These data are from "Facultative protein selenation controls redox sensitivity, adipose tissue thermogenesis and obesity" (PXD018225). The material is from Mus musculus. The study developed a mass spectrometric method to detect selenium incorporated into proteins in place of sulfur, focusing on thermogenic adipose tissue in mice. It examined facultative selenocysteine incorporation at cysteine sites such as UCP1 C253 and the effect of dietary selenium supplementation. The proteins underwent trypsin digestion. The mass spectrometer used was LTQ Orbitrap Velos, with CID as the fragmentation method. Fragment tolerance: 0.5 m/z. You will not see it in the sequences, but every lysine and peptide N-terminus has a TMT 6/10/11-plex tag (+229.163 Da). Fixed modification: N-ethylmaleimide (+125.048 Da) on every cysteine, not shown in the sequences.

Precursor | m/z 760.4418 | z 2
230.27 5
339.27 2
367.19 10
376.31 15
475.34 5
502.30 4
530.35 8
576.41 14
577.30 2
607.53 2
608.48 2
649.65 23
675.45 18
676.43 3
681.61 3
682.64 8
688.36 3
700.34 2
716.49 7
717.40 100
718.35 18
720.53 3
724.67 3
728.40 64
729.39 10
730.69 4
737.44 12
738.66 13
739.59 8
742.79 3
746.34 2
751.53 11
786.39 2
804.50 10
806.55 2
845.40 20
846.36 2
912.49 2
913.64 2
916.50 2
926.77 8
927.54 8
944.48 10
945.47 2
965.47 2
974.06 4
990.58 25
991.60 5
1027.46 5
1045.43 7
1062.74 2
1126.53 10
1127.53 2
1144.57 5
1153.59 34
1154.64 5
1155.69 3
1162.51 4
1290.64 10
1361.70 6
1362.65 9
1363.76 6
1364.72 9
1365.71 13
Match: HYWEVTVK
How sure: 99%
Alternative assignments: none close
PTMs: only the fixed ones; Chemical formula: C67[13C]8H112N14[15N]2O17; Intensity explained: 39%; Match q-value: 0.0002; Protein's organism: Mus musculus; Stretches of unproven order: none
Matched peaks:
230.27 5 unknown
339.27 2 a1
367.19 10 b1
376.31 15 y1
475.34 5 y2
502.30 4 a2
530.35 8 b2
576.41 14 y3
577.30 2 unknown
607.53 2 unknown
608.48 2 unknown
649.65 23 unknown
675.45 18 y4
676.43 3 y4 isotope
681.61 3 unknown
682.64 8 unknown
688.36 3 a3
700.34 2 unknown
716.49 7 b3
717.40 100 unknown
718.35 18 unknown
720.53 3 unknown
724.67 3 unknown
728.40 64 unknown
729.39 10 unknown
730.69 4 unknown
737.44 12 unknown
738.66 13 unknown
739.59 8 unknown
742.79 3 unknown
746.34 2 unknown
751.53 11 parent-H2O++
786.39 2 unknown
804.50 10 y5
806.55 2 unknown
845.40 20 b4
846.36 2 b4 isotope
912.49 2 unknown
913.64 2 unknown
916.50 2 a5
926.77 8 unknown
927.54 8 unknown
944.48 10 b5
945.47 2 b5 isotope
965.47 2 unknown
974.06 4 unknown
990.58 25 y6
991.60 5 y6 isotope
1027.46 5 b6-H2O
1045.43 7 b6
1062.74 2 unknown
1126.53 10 b7-H2O
1127.53 2 b7-H2O isotope
1144.57 5 b7
1153.59 34 y7
1154.64 5 y7 isotope
1155.69 3 unknown
1162.51 4 unknown
1290.64 10 unknown
1361.70 6 unknown
1362.65 9 unknown
1363.76 6 unknown
1364.72 9 unknown
1365.71 13 unknown